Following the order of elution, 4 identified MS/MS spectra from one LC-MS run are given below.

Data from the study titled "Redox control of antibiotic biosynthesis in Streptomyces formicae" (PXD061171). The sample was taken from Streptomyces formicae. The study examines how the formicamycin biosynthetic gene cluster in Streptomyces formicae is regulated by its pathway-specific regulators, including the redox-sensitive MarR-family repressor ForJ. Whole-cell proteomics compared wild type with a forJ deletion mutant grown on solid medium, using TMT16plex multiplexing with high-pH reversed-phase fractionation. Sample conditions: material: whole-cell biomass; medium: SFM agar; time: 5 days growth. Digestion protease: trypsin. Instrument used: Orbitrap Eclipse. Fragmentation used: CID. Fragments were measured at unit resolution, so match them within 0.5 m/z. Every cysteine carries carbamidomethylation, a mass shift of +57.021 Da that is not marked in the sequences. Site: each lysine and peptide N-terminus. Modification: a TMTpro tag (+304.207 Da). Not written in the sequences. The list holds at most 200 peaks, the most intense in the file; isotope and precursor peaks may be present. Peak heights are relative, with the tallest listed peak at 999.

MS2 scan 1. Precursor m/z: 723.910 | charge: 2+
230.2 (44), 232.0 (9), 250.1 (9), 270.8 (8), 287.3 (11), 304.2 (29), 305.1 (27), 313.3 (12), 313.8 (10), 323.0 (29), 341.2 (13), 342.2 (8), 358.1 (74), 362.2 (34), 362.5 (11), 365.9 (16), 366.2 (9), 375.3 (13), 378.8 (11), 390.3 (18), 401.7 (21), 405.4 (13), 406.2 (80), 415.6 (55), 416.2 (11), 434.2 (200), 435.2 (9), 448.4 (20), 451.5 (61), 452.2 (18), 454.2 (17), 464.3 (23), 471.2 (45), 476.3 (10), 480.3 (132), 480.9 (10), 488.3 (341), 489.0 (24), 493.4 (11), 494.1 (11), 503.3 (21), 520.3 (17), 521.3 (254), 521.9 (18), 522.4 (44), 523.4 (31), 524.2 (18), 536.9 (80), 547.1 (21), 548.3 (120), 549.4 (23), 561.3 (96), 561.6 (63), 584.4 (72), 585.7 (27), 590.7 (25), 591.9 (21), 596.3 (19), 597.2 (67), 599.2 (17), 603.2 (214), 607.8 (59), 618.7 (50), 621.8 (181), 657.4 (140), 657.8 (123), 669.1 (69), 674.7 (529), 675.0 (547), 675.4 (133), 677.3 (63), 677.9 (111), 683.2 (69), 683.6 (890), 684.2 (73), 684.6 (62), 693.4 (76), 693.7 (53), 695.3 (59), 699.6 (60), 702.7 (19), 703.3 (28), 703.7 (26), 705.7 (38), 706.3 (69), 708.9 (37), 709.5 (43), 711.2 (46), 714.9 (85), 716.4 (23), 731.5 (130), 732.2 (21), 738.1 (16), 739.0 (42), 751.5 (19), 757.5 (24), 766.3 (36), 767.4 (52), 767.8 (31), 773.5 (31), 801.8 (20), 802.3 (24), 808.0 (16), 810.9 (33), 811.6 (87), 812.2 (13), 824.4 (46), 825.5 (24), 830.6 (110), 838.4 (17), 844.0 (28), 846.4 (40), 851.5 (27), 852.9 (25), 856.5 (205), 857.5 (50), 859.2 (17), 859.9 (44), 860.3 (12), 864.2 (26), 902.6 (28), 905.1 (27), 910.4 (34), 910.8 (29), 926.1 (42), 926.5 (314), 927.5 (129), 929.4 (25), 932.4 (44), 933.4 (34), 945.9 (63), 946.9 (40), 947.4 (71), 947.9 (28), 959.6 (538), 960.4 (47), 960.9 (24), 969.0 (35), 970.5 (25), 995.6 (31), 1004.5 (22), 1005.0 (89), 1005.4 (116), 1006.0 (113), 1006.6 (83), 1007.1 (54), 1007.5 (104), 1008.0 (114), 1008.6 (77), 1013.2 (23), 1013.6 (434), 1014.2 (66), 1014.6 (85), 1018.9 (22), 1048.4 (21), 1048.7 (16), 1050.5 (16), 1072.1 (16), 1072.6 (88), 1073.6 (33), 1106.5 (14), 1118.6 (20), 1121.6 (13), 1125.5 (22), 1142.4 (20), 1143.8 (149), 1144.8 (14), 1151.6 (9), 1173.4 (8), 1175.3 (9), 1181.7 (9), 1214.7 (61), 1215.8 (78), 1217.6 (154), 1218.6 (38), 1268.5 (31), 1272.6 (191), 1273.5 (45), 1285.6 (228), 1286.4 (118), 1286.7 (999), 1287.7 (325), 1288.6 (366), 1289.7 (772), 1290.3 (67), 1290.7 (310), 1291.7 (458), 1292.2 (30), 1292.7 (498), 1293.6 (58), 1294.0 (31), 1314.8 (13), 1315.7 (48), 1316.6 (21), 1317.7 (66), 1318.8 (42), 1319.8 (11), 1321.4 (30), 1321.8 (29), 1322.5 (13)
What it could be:
- ESPLVELAER, probability 99%
Modifications: only the fixed ones; Formula: C57[13C]7H108N14[15N]2O21; Protein's organism: Streptomyces formicae; Order not fixed by the main ion series: P3-L4
Ions assigned:
y2: 304.2
y4: 488.3
y6: 716.4
y8: 926.5
y9: 1013.6
b1: 434.2
b2: 521.3
b4: 731.5
b5: 830.6
b6: 959.6
b7: 1072.6
b9: 1272.6
b2-H2O: 503.3
a1: 406.2
parent-H2O(2+): 714.9
b1+i: 435.2
y8+i: 927.5
b6+i: 960.4
b7+i: 1073.6
b9+i: 1273.5

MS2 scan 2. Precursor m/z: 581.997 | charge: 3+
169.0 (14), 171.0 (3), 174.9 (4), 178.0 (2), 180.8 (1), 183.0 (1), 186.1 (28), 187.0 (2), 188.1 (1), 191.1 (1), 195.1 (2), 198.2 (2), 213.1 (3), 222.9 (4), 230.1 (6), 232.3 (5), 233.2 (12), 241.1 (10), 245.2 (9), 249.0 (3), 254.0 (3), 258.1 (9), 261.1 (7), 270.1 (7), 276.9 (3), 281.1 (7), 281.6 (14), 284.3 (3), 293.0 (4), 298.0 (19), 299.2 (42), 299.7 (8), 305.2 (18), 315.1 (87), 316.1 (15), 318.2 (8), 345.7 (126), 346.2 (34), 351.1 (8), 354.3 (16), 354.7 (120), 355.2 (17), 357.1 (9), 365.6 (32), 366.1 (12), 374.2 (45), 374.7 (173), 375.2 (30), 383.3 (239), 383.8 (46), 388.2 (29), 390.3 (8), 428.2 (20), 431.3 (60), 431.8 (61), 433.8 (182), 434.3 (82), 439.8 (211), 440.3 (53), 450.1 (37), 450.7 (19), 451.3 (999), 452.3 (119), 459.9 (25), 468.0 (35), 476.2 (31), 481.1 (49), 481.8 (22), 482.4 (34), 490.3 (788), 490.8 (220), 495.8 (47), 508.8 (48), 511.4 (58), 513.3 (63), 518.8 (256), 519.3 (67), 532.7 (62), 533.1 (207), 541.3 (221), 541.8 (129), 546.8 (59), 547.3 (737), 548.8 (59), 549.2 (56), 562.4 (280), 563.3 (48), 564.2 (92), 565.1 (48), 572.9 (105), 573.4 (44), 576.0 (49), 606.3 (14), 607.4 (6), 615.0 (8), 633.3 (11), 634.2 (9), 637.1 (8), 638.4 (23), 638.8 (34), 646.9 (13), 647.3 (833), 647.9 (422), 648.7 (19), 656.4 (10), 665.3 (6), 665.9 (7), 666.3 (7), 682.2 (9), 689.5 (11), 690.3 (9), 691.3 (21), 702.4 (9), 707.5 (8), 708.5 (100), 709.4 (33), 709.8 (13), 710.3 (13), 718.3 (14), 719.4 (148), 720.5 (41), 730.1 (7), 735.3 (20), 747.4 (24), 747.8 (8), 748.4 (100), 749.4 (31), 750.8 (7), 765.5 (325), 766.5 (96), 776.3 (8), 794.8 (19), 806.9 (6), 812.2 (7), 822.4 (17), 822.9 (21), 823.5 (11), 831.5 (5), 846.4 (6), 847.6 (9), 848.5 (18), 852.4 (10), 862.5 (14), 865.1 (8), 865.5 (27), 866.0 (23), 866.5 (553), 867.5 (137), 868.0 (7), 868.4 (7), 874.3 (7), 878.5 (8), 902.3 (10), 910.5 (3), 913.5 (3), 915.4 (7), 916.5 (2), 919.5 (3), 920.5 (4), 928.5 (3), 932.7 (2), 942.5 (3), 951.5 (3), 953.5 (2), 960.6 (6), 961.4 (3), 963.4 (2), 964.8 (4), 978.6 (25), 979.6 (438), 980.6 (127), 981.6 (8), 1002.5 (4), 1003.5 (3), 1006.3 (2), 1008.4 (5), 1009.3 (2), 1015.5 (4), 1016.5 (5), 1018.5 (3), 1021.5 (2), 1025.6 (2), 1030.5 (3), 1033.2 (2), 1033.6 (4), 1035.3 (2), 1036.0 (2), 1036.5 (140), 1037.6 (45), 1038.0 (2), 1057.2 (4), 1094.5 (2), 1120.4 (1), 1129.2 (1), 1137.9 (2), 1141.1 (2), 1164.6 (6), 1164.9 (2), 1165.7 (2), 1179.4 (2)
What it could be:
- DLGEFIGQEK, probability 99%
Modifications: only the fixed ones; Formula: C66[13C]14H128N14[15N]4O24; Protein's organism: Streptomyces formicae; Order not fixed by the main ion series: D1-E4, Q8-E9
Ions assigned:
y1: 451.3
y3: 708.5
y3(2+): 354.7
y4: 765.5
y4(2+): 383.3
y5(2+): 439.8
y6(2+): 513.3
b4: 719.4
b5: 866.5
b5(2+): 433.8
b6: 979.6
b6(2+): 490.3
b7: 1036.5
b7(2+): 518.8
b9(2+): 647.3
y4-H2O: 747.4
y4-NH3: 748.4
b9-H2O(2+): 638.4
a3 or y2-H2O: 562.4
y1+i: 452.3
y3+i: 709.4
b4+i: 720.5
y4-NH3+i: 749.4
y4+i: 766.5
b5+i: 867.5
b6+i: 980.6
b7+i: 1037.6

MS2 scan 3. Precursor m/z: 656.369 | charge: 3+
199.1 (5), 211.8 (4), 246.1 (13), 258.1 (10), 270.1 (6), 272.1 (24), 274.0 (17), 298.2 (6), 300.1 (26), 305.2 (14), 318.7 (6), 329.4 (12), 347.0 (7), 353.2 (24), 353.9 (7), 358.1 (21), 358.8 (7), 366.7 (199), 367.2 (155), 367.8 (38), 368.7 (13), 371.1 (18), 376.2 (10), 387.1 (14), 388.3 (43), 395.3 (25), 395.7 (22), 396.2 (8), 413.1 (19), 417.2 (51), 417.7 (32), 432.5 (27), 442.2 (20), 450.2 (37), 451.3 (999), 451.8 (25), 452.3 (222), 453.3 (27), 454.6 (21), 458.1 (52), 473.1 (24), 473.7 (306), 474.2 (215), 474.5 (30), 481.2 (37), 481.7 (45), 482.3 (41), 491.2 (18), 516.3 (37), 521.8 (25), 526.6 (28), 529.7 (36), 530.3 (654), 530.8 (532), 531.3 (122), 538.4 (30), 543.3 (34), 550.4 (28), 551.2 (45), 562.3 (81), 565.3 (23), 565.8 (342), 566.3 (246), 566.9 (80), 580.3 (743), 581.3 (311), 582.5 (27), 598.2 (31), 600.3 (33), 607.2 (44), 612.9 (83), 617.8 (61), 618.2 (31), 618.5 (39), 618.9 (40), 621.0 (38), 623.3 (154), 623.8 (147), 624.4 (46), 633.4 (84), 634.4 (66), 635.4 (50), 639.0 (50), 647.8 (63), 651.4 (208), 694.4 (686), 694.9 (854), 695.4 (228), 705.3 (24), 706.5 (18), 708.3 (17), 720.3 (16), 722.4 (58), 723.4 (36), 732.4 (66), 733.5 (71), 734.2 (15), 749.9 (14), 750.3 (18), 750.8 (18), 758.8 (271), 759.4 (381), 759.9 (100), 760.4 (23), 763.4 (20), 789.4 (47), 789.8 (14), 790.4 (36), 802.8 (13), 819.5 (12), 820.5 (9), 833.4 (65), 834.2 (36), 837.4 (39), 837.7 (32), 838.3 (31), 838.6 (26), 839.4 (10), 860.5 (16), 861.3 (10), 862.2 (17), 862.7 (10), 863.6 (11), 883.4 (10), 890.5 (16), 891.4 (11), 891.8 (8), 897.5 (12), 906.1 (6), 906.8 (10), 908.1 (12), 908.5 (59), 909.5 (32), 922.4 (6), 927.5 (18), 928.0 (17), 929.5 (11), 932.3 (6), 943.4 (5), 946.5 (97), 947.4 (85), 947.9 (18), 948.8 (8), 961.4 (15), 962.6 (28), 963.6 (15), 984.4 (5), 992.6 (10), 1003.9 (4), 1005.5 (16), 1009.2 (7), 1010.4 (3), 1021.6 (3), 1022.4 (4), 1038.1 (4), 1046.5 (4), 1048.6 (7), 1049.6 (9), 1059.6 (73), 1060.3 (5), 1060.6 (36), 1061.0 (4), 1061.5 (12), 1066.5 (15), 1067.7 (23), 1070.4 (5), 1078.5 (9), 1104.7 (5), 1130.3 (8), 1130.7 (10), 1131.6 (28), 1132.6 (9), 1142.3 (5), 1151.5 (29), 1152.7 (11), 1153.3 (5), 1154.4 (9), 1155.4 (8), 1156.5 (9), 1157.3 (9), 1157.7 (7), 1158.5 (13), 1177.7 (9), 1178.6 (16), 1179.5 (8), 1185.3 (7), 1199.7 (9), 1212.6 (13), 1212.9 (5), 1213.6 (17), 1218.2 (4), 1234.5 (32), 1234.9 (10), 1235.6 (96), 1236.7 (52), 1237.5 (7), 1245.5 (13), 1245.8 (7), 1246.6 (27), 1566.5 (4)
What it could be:
- AEAEQLIADAAEK, probability 99%
Modifications: only the fixed ones; Formula: C73[13C]14H145N17[15N]4O29; Protein's organism: Streptomyces formicae; Order not fixed by the main ion series: A1-E4
Ions assigned:
y1: 451.3
y2: 580.3
y3: 651.4
y4: 722.4
y5: 837.4
y6: 908.5
b4: 705.3
b5: 833.4
b6: 946.5
b6(2+): 473.7
b7: 1059.6
b7(2+): 530.3
b8(2+): 565.8
b11(2+): 694.4
b12(2+): 759.4
y2-H2O: 562.3
y3-H2O: 633.4
y2+i: 581.3
b5+i: 834.2
y6+i: 909.5

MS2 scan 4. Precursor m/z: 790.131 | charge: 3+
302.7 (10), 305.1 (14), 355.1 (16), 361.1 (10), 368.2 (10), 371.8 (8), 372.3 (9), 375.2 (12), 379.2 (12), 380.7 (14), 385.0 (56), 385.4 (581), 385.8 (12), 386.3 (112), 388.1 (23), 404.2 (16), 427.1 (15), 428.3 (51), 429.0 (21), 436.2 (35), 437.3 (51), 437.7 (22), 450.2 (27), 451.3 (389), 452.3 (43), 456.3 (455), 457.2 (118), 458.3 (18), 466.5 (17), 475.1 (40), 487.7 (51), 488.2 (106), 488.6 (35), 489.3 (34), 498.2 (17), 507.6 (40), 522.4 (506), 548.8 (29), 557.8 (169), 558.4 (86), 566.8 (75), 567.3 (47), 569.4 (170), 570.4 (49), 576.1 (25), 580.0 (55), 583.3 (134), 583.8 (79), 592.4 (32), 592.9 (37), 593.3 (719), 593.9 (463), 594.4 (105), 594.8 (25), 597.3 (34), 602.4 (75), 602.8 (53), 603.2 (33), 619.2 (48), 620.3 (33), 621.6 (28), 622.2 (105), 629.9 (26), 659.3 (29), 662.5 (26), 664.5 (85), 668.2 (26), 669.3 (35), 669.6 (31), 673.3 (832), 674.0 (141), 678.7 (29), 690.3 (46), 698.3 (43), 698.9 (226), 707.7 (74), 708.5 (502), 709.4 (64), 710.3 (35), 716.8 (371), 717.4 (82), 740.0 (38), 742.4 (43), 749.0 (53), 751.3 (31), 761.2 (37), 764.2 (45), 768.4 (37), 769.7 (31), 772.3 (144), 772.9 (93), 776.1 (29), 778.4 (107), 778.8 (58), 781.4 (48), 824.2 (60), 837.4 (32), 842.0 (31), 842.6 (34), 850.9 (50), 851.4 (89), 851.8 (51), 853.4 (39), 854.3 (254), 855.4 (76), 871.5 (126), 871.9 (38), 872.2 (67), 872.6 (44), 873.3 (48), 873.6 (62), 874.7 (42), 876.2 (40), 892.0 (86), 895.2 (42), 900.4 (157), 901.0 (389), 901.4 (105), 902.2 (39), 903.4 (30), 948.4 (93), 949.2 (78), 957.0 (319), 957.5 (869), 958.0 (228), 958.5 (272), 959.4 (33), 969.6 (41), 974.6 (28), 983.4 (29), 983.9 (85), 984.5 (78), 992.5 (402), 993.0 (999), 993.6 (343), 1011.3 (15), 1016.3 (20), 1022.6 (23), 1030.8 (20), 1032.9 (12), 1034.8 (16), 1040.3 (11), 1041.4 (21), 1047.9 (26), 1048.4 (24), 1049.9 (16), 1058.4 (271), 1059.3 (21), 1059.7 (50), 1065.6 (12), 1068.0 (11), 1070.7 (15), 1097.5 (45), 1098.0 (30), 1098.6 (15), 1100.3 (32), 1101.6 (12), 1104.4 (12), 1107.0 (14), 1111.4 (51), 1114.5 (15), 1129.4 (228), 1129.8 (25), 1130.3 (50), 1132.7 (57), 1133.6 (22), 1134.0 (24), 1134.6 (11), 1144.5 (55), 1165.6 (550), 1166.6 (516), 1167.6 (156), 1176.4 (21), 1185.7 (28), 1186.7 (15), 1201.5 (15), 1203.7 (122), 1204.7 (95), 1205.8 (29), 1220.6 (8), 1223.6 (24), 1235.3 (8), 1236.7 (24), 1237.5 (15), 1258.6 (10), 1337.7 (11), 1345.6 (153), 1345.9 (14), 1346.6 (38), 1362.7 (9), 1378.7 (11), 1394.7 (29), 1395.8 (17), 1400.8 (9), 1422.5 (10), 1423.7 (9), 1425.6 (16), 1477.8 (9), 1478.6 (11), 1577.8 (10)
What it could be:
- ALLGTLTGTAPVDDAVLAPLR, probability 90%
Modifications: only the fixed ones; Formula: C100[13C]7H183N25[15N]2O32; Protein's organism: Streptomyces formicae; Order not fixed by the main ion series: A1-G4, T5-L6, G8-T9, P11-V12, D14-A15, P19-R21
Ions assigned:
y3: 385.4
y4: 456.3
y5: 569.4
y8: 854.3
y9: 969.6
y11: 1165.6
y11(2+): 583.3
y12: 1236.7
y14: 1394.7
b4: 659.3
b6: 873.6
b7: 974.6
b9: 1132.7
b10: 1203.7
b15(2+): 851.4
b16(2+): 901.0
b17(2+): 957.5
b18(2+): 993.0
b10-H2O(2+): 593.3
y4+i: 457.2
y5+i: 570.4
b6+i: 874.7
b9+i: 1133.6
b10+i: 1204.7
y12+i: 1237.5
y14+i: 1395.8